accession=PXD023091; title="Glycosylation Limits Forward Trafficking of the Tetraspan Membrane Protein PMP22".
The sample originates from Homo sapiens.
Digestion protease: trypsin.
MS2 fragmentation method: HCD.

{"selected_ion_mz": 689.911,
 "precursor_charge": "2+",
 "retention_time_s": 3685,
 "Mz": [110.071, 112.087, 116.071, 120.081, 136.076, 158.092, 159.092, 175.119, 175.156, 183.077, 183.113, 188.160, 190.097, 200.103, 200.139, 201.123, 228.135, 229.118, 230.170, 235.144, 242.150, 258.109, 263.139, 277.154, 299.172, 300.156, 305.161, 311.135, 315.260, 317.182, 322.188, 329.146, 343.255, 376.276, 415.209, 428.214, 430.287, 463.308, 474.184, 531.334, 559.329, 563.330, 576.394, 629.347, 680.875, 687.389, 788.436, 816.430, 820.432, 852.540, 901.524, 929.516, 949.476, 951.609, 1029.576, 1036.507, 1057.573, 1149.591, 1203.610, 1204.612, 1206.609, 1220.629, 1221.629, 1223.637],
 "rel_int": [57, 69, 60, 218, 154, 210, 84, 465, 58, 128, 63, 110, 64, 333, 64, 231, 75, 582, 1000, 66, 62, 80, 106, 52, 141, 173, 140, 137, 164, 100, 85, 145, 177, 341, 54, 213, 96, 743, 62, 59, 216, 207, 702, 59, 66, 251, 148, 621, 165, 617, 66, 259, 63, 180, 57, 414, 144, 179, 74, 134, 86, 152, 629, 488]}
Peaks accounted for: 376.28 [y1 +K[+229.1629]], 463.31 [y2 +S], 576.39 [y3 +L], 852.54 [y5 +YI], 951.61 [y6 +V], 229.12 [b2 +VE], 300.16 [b3 +A], 428.21 [b4 +Q], 531.33 [y7-H2O++], 201.12 [a2], 299.17 [int(AQV)], 311.14 [int(EAQ-H2O)], 329.15 [int(EAQ)], 136.08 [immonium Y], 230.17 [whole tag]
Hits:
  VEAQVYILSK[+229.1629], 99%
Modifications: a TMT 6/10/11-plex tag on K10; Matched intensity: 41%; Backbone bonds with an ion: 7 of 9; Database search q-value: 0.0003; From protein: Elongation factor Tu, mitochondrial (TUFM, P49411); Location: 355-364; Observed mass: 1377.807 Da; Order taken from the database: V1-E2, Y6-I7